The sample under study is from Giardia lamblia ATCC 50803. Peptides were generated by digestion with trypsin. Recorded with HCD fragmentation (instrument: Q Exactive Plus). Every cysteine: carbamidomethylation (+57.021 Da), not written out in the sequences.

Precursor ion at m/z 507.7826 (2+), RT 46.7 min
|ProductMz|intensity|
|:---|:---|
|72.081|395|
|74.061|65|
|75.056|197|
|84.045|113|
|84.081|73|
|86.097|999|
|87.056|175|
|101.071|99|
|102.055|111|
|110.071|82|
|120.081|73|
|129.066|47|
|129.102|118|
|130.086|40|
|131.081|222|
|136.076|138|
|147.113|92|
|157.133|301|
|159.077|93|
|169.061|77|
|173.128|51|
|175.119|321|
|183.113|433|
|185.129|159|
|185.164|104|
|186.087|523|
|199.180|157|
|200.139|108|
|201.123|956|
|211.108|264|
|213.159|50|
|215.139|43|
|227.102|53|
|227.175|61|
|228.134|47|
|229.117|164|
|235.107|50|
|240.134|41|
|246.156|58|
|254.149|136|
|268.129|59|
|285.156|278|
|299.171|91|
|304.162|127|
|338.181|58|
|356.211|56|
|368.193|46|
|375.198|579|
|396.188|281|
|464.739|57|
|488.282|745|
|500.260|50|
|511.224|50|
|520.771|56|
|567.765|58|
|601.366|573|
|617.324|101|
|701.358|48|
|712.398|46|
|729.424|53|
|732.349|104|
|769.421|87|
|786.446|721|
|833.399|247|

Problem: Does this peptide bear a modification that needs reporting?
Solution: No, none.

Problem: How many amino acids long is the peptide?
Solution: The peptide has 9 residues.

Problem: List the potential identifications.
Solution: {"EVGQLLAER": 0.99}

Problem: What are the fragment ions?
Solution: 72.081 [imm. V] | 84.045 [imm. E-H2O] | 86.097 [imm. L/I] | 101.071 [imm. Q] | 102.055 [a(1)] | 157.133 [internal LA-CO] | 175.119 [y(1)] | 185.129 [internal LA] | 186.087 [internal GQ] | 199.180 [internal LL-CO] | 201.123 [a(2)] | 211.108 [b(2)-H2O] | 227.175 [internal LL] | 229.117 [b(2)] | 268.129 [b(3)-H2O] | 285.156 [internal VGQ] | 299.171 [internal GQL] | 304.162 [y(2)] | 356.211 [y(6)-H2O(2+)] | 375.198 [y(3)] | 396.188 [b(4)-H2O] | 488.282 [y(4)] | 601.366 [y(5)] | 712.398 [y(6)-NH3] | 729.424 [y(6)] | 769.421 [y(7)-NH3] | 786.446 [y(7)]

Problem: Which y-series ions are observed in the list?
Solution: y1, y2, y3, y4, y5, y6 and y7.